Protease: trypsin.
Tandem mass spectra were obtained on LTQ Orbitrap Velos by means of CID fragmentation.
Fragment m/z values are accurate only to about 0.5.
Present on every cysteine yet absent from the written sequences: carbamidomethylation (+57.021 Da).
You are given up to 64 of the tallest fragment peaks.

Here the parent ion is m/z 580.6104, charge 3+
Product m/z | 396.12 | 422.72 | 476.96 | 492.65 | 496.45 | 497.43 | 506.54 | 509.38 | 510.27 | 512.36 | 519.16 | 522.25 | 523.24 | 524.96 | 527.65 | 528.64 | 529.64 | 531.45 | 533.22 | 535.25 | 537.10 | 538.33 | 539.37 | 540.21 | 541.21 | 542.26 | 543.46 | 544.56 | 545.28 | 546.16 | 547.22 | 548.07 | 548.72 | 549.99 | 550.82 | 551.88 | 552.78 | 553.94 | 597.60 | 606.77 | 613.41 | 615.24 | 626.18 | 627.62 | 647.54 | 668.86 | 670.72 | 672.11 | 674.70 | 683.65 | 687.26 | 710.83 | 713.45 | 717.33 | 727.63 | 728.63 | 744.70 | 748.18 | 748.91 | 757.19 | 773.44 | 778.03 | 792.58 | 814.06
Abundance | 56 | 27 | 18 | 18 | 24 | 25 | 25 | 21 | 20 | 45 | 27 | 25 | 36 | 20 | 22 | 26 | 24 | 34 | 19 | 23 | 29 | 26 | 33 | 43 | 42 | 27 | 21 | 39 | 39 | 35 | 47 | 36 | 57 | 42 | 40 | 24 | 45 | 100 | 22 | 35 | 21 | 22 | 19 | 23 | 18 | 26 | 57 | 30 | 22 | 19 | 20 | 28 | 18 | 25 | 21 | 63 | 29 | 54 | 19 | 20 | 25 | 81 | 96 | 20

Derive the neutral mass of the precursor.
1738.809 Da = 3 × (m/z − 1.00728).

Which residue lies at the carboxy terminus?
Arginine (R).

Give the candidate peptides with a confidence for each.
GQVDKGPVDACTHEAR
Reliability: secure, 99%

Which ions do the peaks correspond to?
[(512.36, "y4"), (606.77, "y11++"), (613.41, "y5"), (670.72, "y12++"), (683.65, "b13++"), (728.63, "y13++"), (748.18, "b14++"), (773.44, "y6"), (778.03, "y14++")]

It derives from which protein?
Plexin A, isoform A (PlexA, Q9V491), residues 1506 to 1521; number of other genes with the same peptide: 1.

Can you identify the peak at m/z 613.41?
Ion: y5. m/z: 613.41. Corresponds to the last 5 residues (THEAR), charge 1+.